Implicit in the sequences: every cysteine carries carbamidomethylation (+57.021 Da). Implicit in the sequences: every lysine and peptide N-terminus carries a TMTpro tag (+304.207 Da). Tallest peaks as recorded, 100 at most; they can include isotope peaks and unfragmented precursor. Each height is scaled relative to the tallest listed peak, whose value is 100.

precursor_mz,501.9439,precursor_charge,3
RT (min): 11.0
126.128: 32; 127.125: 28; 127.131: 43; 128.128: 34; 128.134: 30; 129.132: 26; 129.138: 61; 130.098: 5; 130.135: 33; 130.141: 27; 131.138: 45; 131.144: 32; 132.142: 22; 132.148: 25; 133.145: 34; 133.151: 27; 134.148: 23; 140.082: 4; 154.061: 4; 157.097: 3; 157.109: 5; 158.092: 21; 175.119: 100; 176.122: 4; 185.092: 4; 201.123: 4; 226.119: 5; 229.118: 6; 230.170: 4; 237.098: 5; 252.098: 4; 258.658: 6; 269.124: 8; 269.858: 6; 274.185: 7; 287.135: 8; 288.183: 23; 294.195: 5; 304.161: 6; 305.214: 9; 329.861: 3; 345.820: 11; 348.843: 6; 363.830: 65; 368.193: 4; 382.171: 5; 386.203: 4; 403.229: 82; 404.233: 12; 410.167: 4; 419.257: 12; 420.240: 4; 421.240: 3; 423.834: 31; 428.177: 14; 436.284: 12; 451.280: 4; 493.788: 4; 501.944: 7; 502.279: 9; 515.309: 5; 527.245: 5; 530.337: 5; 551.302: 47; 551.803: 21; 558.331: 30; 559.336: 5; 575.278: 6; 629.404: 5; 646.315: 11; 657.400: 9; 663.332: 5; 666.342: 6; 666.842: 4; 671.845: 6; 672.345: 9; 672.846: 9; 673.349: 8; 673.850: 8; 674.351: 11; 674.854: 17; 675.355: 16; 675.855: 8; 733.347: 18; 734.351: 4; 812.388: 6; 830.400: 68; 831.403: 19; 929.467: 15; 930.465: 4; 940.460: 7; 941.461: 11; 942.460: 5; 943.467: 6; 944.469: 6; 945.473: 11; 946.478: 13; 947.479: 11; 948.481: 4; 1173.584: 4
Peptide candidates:
  NRVPSAGDVER (confidence 99%)
Precursor error: -1.8 ppm
What each peak is:
y1 175.119
y2 304.161
y3 403.229
y5 575.278
y6 646.315
y7 733.347
y8 830.400
y9 929.467
b1 419.257
b2^2+ 288.183
b7^2+ 493.788
b8^2+ 551.302
y1-H2O 157.109
y1-NH3 158.092
y2-NH3 287.135
y3-NH3 386.203
y8-H2O 812.388
b2-NH3 558.331
b3-NH3 657.400
precursor^3+ 501.944
int PS-CO 157.097
int PS 185.092
int VE-CO 201.123
int VE 229.118
int PSAGD 428.177
int PSAGDV 527.245
cleaved tag 305.214
reporter ion 126.128
reporter ion 127.125
reporter ion 127.131
reporter ion 128.128
reporter ion 128.134
reporter ion 129.132
reporter ion 129.138
reporter ion 130.135
reporter ion 130.141
reporter ion 131.138
reporter ion 131.144
reporter ion 132.142
reporter ion 132.148
reporter ion 133.145
reporter ion 133.151
reporter ion 134.148
y1 isotope 176.122
y3 isotope 404.233
precursor^3+ isotope 502.279
b8^2+ isotope 551.803
b2-NH3 isotope 559.336
y7 isotope 734.351
y8 isotope 831.403
y9 isotope 930.465

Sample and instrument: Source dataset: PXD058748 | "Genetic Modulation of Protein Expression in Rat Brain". Taxon: Rattus norvegicus. Sample conditions: material: whole brain. Protein digestion was performed with trypsin. Spectra were recorded on Orbitrap Fusion using HCD fragmentation.